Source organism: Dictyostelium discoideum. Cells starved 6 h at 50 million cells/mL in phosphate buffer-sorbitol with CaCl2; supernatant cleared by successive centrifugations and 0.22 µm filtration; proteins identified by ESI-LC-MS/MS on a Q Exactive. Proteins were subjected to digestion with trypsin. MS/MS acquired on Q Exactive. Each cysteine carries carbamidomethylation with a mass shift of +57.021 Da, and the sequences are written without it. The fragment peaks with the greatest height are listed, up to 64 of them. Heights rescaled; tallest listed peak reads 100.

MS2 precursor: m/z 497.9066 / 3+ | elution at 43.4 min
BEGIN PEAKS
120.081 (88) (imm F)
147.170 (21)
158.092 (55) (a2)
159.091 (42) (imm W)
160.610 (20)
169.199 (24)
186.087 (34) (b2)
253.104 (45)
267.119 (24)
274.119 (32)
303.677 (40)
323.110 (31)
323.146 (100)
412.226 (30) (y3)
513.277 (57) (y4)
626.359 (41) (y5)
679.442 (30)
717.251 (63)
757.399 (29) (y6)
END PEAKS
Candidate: NAFTDWMITHQK, good, 90%
Mass error: +0.2 ppm
Explained intensity: 47%
Cleavages seen: 5 of 11
Order not shown by the fragments: N1-A2, F3-W6, H10-K12